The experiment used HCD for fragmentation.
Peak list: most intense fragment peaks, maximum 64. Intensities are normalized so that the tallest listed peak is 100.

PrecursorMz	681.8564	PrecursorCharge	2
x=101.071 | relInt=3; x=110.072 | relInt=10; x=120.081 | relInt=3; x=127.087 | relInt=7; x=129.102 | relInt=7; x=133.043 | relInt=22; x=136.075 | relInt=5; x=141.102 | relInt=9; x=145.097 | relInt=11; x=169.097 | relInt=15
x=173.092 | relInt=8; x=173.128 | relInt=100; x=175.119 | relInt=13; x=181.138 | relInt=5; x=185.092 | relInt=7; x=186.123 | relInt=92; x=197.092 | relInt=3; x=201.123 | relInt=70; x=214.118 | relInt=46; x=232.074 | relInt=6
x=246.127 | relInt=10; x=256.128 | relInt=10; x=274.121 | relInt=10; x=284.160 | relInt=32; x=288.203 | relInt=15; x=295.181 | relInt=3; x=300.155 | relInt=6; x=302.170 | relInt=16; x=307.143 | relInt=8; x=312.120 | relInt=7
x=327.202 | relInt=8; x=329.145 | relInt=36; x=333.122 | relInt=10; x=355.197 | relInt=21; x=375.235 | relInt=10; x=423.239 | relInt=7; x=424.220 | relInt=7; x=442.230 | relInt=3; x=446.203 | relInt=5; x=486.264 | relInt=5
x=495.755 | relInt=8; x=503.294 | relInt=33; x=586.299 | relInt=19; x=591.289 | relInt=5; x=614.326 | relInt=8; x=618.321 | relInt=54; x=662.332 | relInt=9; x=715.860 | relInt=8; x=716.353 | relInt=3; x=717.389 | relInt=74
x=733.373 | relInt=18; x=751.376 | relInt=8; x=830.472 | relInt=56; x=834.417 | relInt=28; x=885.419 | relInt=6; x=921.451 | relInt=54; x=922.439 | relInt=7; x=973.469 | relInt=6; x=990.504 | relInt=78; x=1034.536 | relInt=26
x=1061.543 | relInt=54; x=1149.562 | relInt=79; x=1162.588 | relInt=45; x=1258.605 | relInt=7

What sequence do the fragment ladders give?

Converting the precursor at m/z 681.8564 (2+) to neutral mass gives 1361.698 Da.

Reading from the C-terminal end, the y series starts at water plus a proton (19.018):
y1 175.119: +156.101 = R
y2 288.203: +113.084 = L/I
y3 375.235: +87.032 = S
y4 503.294: +128.059 = Q
y5 618.321: +115.027 = D
y6 717.389: +99.068 = V
y7 830.472: +113.083 = L/I
y8 990.504: +160.032 = C(+57.02)
y9 1061.543: +71.039 = A
y10 1162.588: +101.045 = T
Last y ion to MH+: 200.12 = a gap that fits L/I + S, or T + V (order open)

b series from the N-terminal end, starting value H+ (1.007):
b2 201.123: +200.116 = a gap that fits L/I + S, or T + V (order open)
b3 302.170: +101.047 = T

Reading, N- to C-terminus: <gap 200.116>TAC[+57.0215]LVDQSLR (unresolved stretches are given as masses). Leu and Ile weigh the same, so both are written L.

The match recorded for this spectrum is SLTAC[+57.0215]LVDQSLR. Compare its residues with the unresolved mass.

200.116 Da is SL, whose residues add up to 200.116.
The whole peptide comes to 1361.697 Da, against 1361.698 measured.

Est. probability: 0.99
Explained peaks:
y1 175.119
y2 288.203
y3 375.235
y4 503.294
y5 618.321
y6 717.389
y7 830.472
y8 990.504
y8^2 495.755
y9 1061.543
y10 1162.588
b2 201.123
b3 302.170
y4-NH3 486.264
y8-NH3 973.469
b3-H2O 284.160
b4-H2O 355.197
a2 173.128
internal TA-CO 145.097
internal TA 173.092
internal AC[+57.0215] 232.074
internal C[+57.0215]L-CO 246.127
internal C[+57.0215]L 274.121
internal TAC[+57.0215] 333.122
internal LTAC[+57.0215] 446.203
immonium Q 101.071
immonium C(cam) 133.043